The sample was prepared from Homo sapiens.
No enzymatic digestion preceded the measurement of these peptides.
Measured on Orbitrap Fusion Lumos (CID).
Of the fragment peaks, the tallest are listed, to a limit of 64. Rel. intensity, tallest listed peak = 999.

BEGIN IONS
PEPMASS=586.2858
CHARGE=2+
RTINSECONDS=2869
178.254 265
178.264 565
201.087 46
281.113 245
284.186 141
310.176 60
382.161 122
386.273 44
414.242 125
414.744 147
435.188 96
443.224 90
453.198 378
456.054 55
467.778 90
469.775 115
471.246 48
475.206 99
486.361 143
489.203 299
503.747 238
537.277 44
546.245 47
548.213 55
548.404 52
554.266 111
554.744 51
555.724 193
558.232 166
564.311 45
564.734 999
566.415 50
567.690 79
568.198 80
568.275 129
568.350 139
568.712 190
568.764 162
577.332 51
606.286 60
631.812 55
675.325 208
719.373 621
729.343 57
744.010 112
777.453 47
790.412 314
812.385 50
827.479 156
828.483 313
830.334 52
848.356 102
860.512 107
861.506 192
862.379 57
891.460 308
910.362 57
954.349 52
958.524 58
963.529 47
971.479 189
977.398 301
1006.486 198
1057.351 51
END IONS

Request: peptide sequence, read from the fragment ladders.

The precursor m/z of 586.2858 at charge 2+ translates to a neutral mass of 1170.557 Da.

y series, read from the C-terminus, starting from water plus a proton (19.018):
y2 281.113: +262.095 = a gap that fits D + F, or M + M (order open)
y3 382.161: +101.048 = T
y4 453.198: +71.037 = A
y6 729.343: +276.145 = a gap that fits L/I + Y (order open)
y8 971.479: +242.136 = a gap that fits E + L/I, or K + N (order open)
From: last y ion; to: whole peptide (MH+); difference: 200.09 = a gap that fits A + E (order open)

Start at 1.007 (a proton) and follow the b series from the N-terminus:
b2 201.087: +200.080 = a gap that fits A + E, or C + P (order open)
b4 443.224: +242.137 = a gap that fits E + L/I, or K + N (order open)
b5 606.286: +163.062 = Y
b6 719.373: +113.087 = L/I
b7 790.412: +71.039 = A
b8 891.460: +101.048 = T
b9 1006.486: +115.026 = D
From the final b ion to the whole peptide (MH+ minus water): 147.07 = F

That gives <gap 200.080><gap 242.137>YLATDF; these steps do not settle the rest. Read L as L or I.

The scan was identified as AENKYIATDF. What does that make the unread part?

AE weighs 200.080, for the gap of 200.080.
NK weighs 242.138, for the gap of 242.137.
Its calculated mass is 1170.556 Da, and the precursor gives 1170.557.

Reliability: confident
Peak assignments: b6 719.37, y4 453.20, b7 790.41, b8 891.46, y2 281.11, b9^2 503.75, b9 1006.49, y8 971.48, y3 382.16, y4-H2O 435.19, b4 443.22, b5 606.29, y6 729.34, b2 201.09